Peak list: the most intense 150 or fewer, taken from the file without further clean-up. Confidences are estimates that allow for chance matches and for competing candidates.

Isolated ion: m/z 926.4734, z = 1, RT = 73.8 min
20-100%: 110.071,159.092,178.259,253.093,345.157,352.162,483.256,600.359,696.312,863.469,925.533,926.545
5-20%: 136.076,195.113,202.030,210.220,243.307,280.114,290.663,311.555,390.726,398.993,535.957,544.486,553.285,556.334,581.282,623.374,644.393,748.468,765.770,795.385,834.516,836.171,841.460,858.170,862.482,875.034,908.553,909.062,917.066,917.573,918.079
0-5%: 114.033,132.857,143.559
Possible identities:
- TGWVHDVL (high, 98%)
Molecular formula: C43H63N11O12
Monoisotopic mass: 925.4658 Da
Precursor error: +0.4 ppm
Matched intensity: 29%
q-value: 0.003
Species: Homo sapiens
Matched peaks:
- Imm-H, 110.071
- Imm-W, 159.092
- b3, 345.157
- internal VHD, 352.162
- y4, 483.256
- b5, 581.282
- b6, 696.312
- b7, 795.385

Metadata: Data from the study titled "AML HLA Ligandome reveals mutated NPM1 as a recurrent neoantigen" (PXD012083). Sample species: Homo sapiens. Sample conditions: clinical group: acute myeloid leukemia; extract: HLA-bound peptides (immunoprecipitation). No protease step here; the peptides were measured undigested. Fragmentation | HCD.